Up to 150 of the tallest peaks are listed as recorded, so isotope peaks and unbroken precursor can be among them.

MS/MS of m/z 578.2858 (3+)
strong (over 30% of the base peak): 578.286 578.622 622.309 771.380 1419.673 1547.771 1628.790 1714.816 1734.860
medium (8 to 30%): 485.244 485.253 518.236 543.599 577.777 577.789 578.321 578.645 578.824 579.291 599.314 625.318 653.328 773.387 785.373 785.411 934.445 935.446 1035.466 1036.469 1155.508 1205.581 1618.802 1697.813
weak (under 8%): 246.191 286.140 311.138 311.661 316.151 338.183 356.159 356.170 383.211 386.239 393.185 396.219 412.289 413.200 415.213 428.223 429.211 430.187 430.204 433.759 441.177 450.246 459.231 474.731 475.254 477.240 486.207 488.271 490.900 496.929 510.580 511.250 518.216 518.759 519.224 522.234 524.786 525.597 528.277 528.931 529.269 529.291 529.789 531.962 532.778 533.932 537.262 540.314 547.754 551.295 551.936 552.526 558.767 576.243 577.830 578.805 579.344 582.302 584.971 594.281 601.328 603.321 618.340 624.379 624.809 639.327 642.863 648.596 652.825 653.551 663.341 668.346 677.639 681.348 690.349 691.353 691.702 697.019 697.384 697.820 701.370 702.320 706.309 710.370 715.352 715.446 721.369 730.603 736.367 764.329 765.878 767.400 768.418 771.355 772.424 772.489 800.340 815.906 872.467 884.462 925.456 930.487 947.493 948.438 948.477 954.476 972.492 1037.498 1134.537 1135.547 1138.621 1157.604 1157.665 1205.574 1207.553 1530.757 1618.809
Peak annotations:
286.140 int. DVA
311.661 y4(2+)
338.183 y2
393.185 y5(2+)
429.211 b4
485.253 y3
511.250 b5-NH3
518.236 y7(2+)
528.277 b5
547.754 b10-NH3(2+)
558.767 y8-H2O(2+)
578.286 p(3+)
578.622 p(3+) M+1
594.281 y9-H2O(2+)
599.314 b6
622.309 y4
624.809 b11(2+)
652.825 y10(2+)
653.328 y10(2+) M+1
681.348 b7-NH3
765.878 y12-NH3(2+)
767.400 b8-H2O
771.355 b13-NH3(2+)
785.373 y5
785.411 b8
948.438 y6
948.477 b9
1035.466 y7
1036.469 y7 M+1
1134.537 y8
1205.574 y9
1419.673 y11
1530.757 y12-NH3
1547.771 y12
1618.802 y13
Sequence: NAKDVAVSYYHFYR 0.99
Modifications: none
Elemental formula: C81H113N21O22
Precursor mass error: -0.8 ppm
Matched intensity: 42%
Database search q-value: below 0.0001
Order not shown by the fragments: Y13-R14

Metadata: The biological source of the sample is Bos taurus. Experimental condition: material: feces; setting: rewilded free-ranging herd, forest and coastal foraging; extract: microbial cell protein, in-gel tryptic digest. The protease used was trypsin. Analysis was carried out on timsTOF Pro.